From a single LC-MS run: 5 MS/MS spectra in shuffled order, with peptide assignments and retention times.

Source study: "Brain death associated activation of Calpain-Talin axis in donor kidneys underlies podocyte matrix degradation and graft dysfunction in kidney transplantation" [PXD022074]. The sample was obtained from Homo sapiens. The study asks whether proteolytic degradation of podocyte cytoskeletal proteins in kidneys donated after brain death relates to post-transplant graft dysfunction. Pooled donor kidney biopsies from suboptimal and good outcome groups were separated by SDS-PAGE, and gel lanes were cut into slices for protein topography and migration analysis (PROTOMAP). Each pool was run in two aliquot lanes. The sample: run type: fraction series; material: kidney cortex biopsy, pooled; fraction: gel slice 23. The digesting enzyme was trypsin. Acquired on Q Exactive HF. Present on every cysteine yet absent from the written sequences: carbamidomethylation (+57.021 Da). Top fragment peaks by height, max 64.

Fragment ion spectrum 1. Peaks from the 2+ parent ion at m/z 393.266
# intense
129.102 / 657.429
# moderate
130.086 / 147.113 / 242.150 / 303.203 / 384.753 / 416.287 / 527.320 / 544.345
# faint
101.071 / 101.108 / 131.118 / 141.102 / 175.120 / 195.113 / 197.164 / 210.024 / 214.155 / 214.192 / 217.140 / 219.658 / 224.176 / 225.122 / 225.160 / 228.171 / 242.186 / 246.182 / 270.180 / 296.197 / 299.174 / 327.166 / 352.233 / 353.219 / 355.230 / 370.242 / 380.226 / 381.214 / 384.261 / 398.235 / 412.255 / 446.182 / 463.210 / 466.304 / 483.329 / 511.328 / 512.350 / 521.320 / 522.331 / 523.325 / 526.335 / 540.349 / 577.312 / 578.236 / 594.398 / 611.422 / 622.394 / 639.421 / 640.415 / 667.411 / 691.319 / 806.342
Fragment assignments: [(147.113, "y1"), (246.182, "y2"), (303.203, "y3"), (416.287, "y4"), (544.345, "y5"), (657.429, "y6"), (242.186, "b2"), (370.242, "b3"), (483.329, "b4"), (540.349, "b5"), (639.421, "b6"), (129.102, "y1-H2O"), (130.086, "y1-NH3"), (228.171, "y2-H2O"), (527.320, "y5-NH3"), (224.176, "b2-H2O"), (225.160, "b2-NH3"), (352.233, "b3-H2O"), (353.219, "b3-NH3"), (466.304, "b4-NH3"), (523.325, "b5-NH3"), (622.394, "b6-NH3"), (101.108, "a1"), (214.192, "a2"), (611.422, "a6"), (384.261, "p-H2O++"), (384.753, "p-NH3++"), (214.155, "int LQ-CO"), (242.150, "int LQ"), (270.180, "int IGV"), (299.174, "int QIG"), (412.255, "int LQIG"), (101.071, "imm. Q")]
ID: KLQIGVK (99%)
Retention time: 26.7 min

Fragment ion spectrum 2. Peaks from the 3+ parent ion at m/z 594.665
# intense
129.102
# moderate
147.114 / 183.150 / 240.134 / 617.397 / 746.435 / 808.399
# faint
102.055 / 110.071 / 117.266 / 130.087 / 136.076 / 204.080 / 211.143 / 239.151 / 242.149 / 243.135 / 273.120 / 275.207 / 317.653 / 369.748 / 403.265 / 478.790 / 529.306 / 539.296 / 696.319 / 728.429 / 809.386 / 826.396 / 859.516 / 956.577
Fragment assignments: [(147.114, "y1"), (275.207, "y2"), (403.265, "y3"), (617.397, "y5"), (746.435, "y6"), (859.516, "y7"), (956.577, "y8"), (478.790, "y8++"), (529.306, "y9++"), (539.296, "b4"), (826.396, "b7"), (129.102, "y1-H2O"), (130.087, "y1-NH3"), (728.429, "y6-H2O"), (808.399, "b7-H2O"), (809.386, "b7-NH3"), (183.150, "int PL-CO"), (211.143, "int PL"), (242.149, "int IQ"), (243.135, "int IE"), (102.055, "imm. E")]
ID: (-17.03)-QWKIEGTPLETIQKK (99%)
Retention time: 50.4 min

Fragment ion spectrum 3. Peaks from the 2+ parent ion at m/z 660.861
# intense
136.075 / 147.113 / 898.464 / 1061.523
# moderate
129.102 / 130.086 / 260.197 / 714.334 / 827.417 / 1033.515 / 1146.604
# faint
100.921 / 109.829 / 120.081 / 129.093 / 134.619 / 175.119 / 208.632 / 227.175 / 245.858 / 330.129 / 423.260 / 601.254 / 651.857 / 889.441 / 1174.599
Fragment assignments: [(147.113, "y1"), (260.197, "y2"), (423.260, "y3"), (601.254, "b5"), (714.334, "b6"), (827.417, "b7"), (898.464, "b8"), (1061.523, "b9"), (1174.599, "b10"), (129.102, "y1-H2O"), (130.086, "y1-NH3"), (651.857, "p-H2O++"), (227.175, "int LI"), (136.075, "imm. Y")]
ID: EERADLIAYLK (99%)
Retention time: 48.4 min

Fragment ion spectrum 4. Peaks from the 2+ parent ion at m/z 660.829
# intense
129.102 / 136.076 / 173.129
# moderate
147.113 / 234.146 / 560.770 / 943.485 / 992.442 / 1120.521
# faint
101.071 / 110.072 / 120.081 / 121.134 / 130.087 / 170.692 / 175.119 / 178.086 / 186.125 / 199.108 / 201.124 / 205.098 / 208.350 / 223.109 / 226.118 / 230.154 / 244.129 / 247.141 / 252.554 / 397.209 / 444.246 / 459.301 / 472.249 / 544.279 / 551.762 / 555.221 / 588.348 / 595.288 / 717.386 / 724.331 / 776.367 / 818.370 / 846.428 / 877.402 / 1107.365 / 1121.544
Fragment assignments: [(147.113, "y1"), (234.146, "y2"), (397.209, "y3"), (544.279, "y4"), (776.367, "y6"), (992.442, "y8"), (560.770, "y9++"), (201.124, "b2"), (444.246, "b4"), (129.102, "y1-H2O"), (130.087, "y1-NH3"), (551.762, "y9-H2O++"), (173.129, "a2"), (244.129, "int KD"), (120.081, "imm. F"), (136.076, "imm. Y")]
ID: SIKDTTMFYSK (99%)
Retention time: 35.8 min

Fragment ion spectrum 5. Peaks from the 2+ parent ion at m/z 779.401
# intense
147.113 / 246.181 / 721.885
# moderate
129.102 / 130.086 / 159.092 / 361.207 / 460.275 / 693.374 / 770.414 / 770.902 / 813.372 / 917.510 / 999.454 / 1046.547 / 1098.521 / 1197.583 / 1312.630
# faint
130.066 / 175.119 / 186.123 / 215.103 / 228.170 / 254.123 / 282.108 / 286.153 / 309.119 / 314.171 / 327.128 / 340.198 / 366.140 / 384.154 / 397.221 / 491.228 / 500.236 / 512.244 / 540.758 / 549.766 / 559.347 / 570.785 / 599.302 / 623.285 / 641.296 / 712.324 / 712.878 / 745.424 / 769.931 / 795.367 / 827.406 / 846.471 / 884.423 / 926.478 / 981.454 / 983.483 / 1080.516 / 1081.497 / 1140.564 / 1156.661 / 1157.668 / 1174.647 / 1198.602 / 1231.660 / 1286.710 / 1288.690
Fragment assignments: [(147.113, "y1"), (246.181, "y2"), (361.207, "y3"), (460.275, "y4"), (559.347, "y5"), (745.424, "y6"), (846.471, "y7"), (917.510, "y8"), (1046.547, "y9"), (1174.647, "y10"), (1231.660, "y11"), (1288.690, "y12"), (693.374, "y13++"), (721.885, "y14++"), (327.128, "b4"), (384.154, "b5"), (512.244, "b6"), (641.296, "b7"), (712.324, "b8"), (813.372, "b9"), (999.454, "b10"), (500.236, "b10++"), (1098.521, "b11"), (549.766, "b11++"), (1197.583, "b12"), (599.302, "b12++"), (1312.630, "b13"), (129.102, "y1-H2O"), (130.086, "y1-NH3"), (228.170, "y2-H2O"), (712.878, "y14-H2O++"), (309.119, "b4-H2O"), (366.140, "b5-H2O"), (623.285, "b7-H2O"), (795.367, "b9-H2O"), (981.454, "b10-H2O"), (491.228, "b10-H2O++"), (1080.516, "b11-H2O"), (1081.497, "b11-NH3"), (540.758, "b11-H2O++"), (186.123, "int GK"), (215.103, "int VD"), (286.153, "int WV"), (314.171, "int VVD"), (340.198, "int PGGK"), (159.092, "imm. W")]
ID: DGPGGKEATWVVDVK (99%)
Retention time: 43.5 min